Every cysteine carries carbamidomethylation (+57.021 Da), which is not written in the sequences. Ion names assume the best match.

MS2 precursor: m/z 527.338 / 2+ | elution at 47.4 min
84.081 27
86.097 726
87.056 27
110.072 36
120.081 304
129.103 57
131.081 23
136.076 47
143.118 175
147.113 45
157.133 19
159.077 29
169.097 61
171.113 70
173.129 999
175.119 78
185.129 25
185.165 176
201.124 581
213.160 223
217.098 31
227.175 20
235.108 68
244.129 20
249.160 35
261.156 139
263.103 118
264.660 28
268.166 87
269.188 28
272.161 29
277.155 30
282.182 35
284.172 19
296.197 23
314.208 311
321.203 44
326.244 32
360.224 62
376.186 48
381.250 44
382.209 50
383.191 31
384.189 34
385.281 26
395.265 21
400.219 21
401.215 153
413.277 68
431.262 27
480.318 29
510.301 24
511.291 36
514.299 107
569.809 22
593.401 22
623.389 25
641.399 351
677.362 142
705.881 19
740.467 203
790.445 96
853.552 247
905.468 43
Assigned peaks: 147.113: y1 +K; 261.156: y2 +N; 360.224: y3 +V; 431.262: y4 +A; 264.660: y5++ +P; 641.399: y6 +L; 321.203: y6++; 740.467: y7 +V; 853.552: y8 +L; 201.124: b2 +SI; 314.208: b3 +L; 413.277: b4 +V; 129.103: y1-H2O; 244.129: y2-NH3; 511.291: y5-NH3; 296.197: b3-H2O; 395.265: b4-H2O; 173.129: a2; 385.281: a4; 143.118: int. AV-CO; 169.097: int. PA; 171.113: int. AV; 185.165: int. LV-CO; 213.160: int. LV; 227.175: int. IL; 268.166: int. PAV; 282.182: int. LPA; 326.244: int. ILV; 381.250: int. VLPA; 382.209: int. PAVN; 84.081: imm. K-NH3; 86.097: imm. L/I; 87.056: imm. N
Candidate: SILVLPAVNK (confidence 0.99)
Chemical formula: C49H88N12O13 | Calculated monoisotopic mass: 1052.6594 Da | Explained intensity: 74% | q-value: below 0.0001 | Precursor neutral mass: 1052.661 Da | Order not shown by the fragments: S1-I2

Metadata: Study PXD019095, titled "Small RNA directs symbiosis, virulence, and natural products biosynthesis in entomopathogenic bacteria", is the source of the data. The biological source of the sample is Photorhabdus laumondii. For digestion, trypsin was used. Data were collected on Q Exactive.